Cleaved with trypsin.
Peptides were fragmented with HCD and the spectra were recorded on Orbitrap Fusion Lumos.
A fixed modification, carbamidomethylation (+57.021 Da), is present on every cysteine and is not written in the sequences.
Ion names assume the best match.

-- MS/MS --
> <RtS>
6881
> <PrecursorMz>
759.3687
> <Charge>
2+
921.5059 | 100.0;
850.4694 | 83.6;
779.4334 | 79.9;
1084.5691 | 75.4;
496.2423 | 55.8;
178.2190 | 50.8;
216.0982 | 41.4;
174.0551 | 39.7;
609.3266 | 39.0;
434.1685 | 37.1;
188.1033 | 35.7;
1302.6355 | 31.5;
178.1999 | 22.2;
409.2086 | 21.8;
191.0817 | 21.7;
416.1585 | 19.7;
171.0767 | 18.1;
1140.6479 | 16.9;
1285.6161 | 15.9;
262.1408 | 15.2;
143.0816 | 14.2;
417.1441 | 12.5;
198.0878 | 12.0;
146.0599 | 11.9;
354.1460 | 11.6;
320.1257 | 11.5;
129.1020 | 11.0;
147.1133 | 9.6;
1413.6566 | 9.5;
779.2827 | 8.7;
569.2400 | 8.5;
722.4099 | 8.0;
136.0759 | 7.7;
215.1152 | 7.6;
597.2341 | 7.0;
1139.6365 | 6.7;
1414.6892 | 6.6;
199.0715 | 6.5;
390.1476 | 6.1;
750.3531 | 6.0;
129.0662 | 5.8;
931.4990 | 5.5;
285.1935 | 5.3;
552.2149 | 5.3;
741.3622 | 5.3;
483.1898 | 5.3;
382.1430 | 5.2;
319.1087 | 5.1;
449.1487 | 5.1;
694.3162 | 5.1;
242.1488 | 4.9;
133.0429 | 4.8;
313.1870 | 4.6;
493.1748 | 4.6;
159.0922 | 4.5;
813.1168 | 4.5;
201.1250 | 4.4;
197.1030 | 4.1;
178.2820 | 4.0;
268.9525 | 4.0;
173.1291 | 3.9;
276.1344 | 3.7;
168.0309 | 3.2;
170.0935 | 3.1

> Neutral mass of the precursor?
1516.723 Da, obtained as 2 × (m/z − 1.00728).

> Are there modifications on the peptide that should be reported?
Modified: yes (dioxidation on W3).

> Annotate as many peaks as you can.
m/z 147.1133: y1
m/z 262.1408: y2
m/z 409.2086: y3
m/z 496.2423: y4
m/z 609.3266: y5
m/z 722.4099: y6
m/z 779.4334: y7
m/z 850.4694: y8
m/z 921.5059: y9
m/z 1084.5691: y10
m/z 1302.6355: y11
m/z 216.0982: b2
m/z 434.1685: b3
m/z 597.2341: b4
m/z 129.1020: y1-H2O
m/z 1285.6161: y11-NH3
m/z 198.0878: b2-H2O
m/z 199.0715: b2-NH3
m/z 416.1585: b3-H2O
m/z 417.1441: b3-NH3
m/z 188.1033: a2
m/z 569.2400: a4
m/z 129.0662: internal AG
m/z 143.0816: internal AA
m/z 173.1291: internal LS-CO
m/z 201.1250: internal LS
m/z 242.1488: internal AGI
m/z 313.1870: internal AAGI
m/z 320.1257: internal TW(diox)
m/z 354.1460: internal W(diox)Y-CO
m/z 382.1430: internal W(diox)Y
m/z 483.1898: internal TW(diox)Y
m/z 136.0759: imm(Y)
m/z 159.0922: imm(W)

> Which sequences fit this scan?
NTW(diox)YAAGILSFDK - 90%

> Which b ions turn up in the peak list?
b2, b3 and b4.